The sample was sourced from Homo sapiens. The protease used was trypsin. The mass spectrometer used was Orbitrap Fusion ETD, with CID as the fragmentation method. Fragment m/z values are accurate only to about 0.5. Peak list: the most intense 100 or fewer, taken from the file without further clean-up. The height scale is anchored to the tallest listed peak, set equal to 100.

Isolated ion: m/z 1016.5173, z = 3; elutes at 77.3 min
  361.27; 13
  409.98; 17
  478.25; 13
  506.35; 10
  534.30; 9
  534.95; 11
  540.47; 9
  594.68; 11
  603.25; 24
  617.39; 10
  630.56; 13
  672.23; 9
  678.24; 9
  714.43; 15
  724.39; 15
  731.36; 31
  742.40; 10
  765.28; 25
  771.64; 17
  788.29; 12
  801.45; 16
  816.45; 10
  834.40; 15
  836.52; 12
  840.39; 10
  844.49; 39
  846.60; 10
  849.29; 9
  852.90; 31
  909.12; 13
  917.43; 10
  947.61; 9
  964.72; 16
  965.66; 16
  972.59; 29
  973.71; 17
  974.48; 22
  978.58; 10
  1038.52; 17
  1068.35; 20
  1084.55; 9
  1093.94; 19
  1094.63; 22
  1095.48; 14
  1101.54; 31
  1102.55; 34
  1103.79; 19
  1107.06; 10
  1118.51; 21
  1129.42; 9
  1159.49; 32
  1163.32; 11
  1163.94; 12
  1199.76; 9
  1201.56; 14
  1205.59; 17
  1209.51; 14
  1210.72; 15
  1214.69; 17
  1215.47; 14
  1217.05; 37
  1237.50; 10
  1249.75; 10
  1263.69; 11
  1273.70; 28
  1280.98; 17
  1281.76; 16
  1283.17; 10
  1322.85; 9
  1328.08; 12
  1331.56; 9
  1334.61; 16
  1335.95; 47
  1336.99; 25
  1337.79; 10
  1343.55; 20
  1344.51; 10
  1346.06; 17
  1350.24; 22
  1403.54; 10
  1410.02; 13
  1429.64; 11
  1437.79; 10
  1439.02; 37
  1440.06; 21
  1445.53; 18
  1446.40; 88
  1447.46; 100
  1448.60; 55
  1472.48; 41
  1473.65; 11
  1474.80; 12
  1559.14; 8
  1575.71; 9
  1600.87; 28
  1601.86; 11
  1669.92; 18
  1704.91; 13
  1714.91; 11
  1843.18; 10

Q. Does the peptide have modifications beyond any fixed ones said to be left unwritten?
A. Yes, the peptide carries a TMT 6/10/11-plex tag on the N-terminus and a TMT 6/10/11-plex tag on K21.

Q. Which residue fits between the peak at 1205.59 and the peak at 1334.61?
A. For a gap of 129.02, the match is glutamate (E), with residue mass 129.04.

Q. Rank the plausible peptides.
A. [TMT6plex]-MQQNIQELEEQLEEEESARQK[TMT6plex]
ID confidence: firm, 99%

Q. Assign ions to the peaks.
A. 361.27 b1, 409.98 y5 2+, 617.39 b3, 714.43 y4-NH3 or b4-NH3, 724.39 y10 2+, 731.36 y4 or b4, 788.29 y11 2+, 844.49 b5, 852.90 y12 2+, 917.43 y13 2+, 947.61 y6, 972.59 b6, 973.71 b6 iso1, 974.48 y14 2+, 1038.52 y15 2+, 1084.55 b7-NH3, 1101.54 b7, 1102.55 y16 2+, 1159.49 y17 2+ or b17 2+, 1205.59 y8, 1214.69 b8, 1263.69 b19-H2O 2+, 1334.61 y9, 1343.55 b9, 1344.51 b9 iso1, 1447.46 y10, 1448.60 y10 iso1, 1472.48 b10, 1473.65 b10 iso1, 1575.71 y11, 1600.87 b11, 1601.86 b11 iso1, 1704.91 y12